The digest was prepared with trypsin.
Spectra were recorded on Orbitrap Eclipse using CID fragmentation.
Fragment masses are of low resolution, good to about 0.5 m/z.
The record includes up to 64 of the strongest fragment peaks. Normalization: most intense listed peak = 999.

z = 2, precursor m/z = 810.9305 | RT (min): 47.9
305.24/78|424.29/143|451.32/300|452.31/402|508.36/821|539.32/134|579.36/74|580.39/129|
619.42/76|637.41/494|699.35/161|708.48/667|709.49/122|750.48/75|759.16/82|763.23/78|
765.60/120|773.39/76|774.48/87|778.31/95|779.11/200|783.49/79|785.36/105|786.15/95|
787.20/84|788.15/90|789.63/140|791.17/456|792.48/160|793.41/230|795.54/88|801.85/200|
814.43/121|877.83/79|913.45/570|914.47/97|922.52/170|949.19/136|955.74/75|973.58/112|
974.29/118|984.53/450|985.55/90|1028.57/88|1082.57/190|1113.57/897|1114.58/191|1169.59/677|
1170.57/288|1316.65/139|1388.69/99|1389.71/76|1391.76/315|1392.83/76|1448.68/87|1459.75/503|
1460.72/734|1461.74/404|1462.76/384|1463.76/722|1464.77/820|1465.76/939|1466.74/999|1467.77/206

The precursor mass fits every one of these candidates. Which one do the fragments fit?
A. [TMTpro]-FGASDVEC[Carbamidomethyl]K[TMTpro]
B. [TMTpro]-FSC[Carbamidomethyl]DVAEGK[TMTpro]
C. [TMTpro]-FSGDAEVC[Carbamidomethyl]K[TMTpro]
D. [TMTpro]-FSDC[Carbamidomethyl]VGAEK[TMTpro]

Answer: B ([TMTpro]-FSC[Carbamidomethyl]DVAEGK[TMTpro]).

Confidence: 0.99
Peak labels: 424.29 = a1, 451.32 = y1, 452.31 = b1, 508.36 = y2, 539.32 = b2, 619.42 = y3-H2O, 637.41 = y3, 699.35 = b3, 708.48 = y4, 709.49 = y4 M+1, 801.85 = prec-H2O^2+, 814.43 = b4, 913.45 = b5, 914.47 = b5 M+1, 922.52 = y6, 984.53 = b6, 985.55 = b6 M+1, 1082.57 = y7, 1113.57 = b7, 1114.58 = b7 M+1, 1169.59 = y8, 1170.57 = b8